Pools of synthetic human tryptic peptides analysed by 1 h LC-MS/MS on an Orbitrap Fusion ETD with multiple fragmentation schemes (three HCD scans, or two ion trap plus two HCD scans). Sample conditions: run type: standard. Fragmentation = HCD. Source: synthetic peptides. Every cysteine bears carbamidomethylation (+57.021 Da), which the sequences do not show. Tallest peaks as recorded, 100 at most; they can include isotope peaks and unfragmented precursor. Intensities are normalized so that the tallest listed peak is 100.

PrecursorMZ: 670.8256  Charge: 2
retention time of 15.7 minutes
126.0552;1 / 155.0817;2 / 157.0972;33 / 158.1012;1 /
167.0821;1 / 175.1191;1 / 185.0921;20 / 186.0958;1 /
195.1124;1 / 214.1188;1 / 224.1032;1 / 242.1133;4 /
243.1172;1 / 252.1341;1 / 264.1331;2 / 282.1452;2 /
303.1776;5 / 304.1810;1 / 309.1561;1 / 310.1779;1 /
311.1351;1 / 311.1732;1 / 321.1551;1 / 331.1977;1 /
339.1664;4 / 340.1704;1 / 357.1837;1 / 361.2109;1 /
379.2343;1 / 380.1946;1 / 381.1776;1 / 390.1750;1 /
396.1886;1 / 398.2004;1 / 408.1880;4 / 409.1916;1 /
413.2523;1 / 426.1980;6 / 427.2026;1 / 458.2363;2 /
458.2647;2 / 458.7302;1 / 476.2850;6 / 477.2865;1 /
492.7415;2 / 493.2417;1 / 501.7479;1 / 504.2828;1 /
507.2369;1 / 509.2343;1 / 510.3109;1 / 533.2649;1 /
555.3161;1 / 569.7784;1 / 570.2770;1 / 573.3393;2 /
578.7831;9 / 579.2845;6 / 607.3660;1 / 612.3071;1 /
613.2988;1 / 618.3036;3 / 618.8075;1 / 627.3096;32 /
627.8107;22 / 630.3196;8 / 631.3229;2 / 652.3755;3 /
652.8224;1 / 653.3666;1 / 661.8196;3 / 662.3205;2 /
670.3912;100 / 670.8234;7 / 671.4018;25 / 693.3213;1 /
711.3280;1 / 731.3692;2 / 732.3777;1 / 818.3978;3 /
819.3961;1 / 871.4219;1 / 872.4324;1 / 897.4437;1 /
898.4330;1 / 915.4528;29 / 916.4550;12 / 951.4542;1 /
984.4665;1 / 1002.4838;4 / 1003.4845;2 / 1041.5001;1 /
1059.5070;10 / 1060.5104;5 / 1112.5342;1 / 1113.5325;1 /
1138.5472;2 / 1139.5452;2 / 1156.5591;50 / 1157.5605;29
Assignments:
  175.1191 y1+
  303.1776 y2+
  533.2649 y4+
  630.3196 y5+
  731.3692 y6+
  818.3978 y7+
  915.4528 y8+
  1002.4838 y9+
  501.7479 y9++
  1059.5070 y10+
  1156.5591 y11+
  578.7831 y11++
  627.3096 y12++
  185.0921 b2+
  282.1452 b3+
  339.1664 b4+
  426.1980 b5+
  711.3280 b8+
  612.3071 y5-H2O+
  613.2988 y5-NH3+
  357.1837 y6-H2O++
  897.4437 y8-H2O+
  898.4330 y8-NH3+
  984.4665 y9-H2O+
  492.7415 y9-H2O++
  1041.5001 y10-H2O+
  1138.5472 y11-H2O+
  569.7784 y11-H2O++
  618.3036 y12-H2O++
  167.0821 b2-H2O+
  264.1331 b3-H2O+
  321.1551 b4-H2O+
  408.1880 b5-H2O+
  693.3213 b8-H2O+
  157.0972 a2+
  311.1732 a4+
  398.2004 a5+
  661.8196 precursor-H2O++
  670.8234 precursor++
  155.0817 PG internal
  195.1124 PP internal
  224.1032 PGS-H2O internal
  242.1133 PGS internal
  252.1341 PPG internal
  158.1012 a2+ 13C
  186.0958 b2+ 13C
  243.1172 PGS internal 13C
  304.1810 y2+ 13C
  340.1704 b4+ 13C
  409.1916 b5-H2O+ 13C
  427.2026 b5+ 13C
  493.2417 y9-H2O++ 13C
  570.2770 y11-H2O++ 13C
  579.2845 y11++ 13C
  618.8075 y12-H2O++ 13C
  627.8107 y12++ 13C
  631.3229 y5+ 13C
  662.3205 precursor-H2O++ 13C
  732.3777 y6+ 13C
  819.3961 y7+ 13C
  916.4550 y8+ 13C
  1003.4845 y9+ 13C
  1060.5104 y10+ 13C
  1139.5452 y11-H2O+ 13C
  1157.5605 y11+ 13C
Putative peptide: SPPGSPSTPTEQR [0.99]
Modified residues: none | Calculated mass: 1339.6368 Da | Error: -0.1 ppm | Bond coverage: 11 of 12 | Observed mass: 1339.637 Da